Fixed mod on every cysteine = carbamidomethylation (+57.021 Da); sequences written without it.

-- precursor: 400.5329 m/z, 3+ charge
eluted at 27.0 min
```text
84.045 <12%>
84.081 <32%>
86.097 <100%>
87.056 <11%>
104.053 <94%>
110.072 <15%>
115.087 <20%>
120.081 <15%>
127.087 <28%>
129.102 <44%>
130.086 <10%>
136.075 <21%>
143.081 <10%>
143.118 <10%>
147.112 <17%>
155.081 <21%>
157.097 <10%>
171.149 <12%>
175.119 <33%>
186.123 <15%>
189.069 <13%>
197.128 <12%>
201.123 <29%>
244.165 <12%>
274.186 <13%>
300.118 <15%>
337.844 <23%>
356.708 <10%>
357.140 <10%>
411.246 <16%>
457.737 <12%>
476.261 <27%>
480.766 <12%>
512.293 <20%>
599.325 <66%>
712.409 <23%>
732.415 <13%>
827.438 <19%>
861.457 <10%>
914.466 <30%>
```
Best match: MGPSDISTHVR - 99%
Modified residues: none | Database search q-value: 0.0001 | Protein's organism: Toxoplasma gondii | Order not shown by the fragments: M1-G2
Peak assignments:
```text
84.045 <12%> none
84.081 <32%> none
86.097 <100%> imm(L/I)
87.056 <11%> none
104.053 <94%> imm(M)
110.072 <15%> imm(H)
115.087 <20%> none
120.081 <15%> none
127.087 <28%> internal GP-CO
129.102 <44%> none
130.086 <10%> none
136.075 <21%> none
143.081 <10%> none
143.118 <10%> none
147.112 <17%> none
155.081 <21%> internal GP
157.097 <10%> none
171.149 <12%> none
175.119 <33%> y1
186.123 <15%> none
189.069 <13%> b2
197.128 <12%> none
201.123 <29%> internal IS
244.165 <12%> none
274.186 <13%> y2
300.118 <15%> internal PSD
337.844 <23%> y9+++
356.708 <10%> y6++
357.140 <10%> internal GPSD
411.246 <16%> y3
457.737 <12%> y8++
476.261 <27%> none
480.766 <12%> none
512.293 <20%> y4
599.325 <66%> y5
712.409 <23%> y6
732.415 <13%> none
827.438 <19%> y7
861.457 <10%> none
914.466 <30%> y8
```

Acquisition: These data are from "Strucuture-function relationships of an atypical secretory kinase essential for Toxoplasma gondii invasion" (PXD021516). Sampled organism(s): Toxoplasma gondii GT1. Protease for the digest: trypsin. Data were collected on Q Exactive Plus.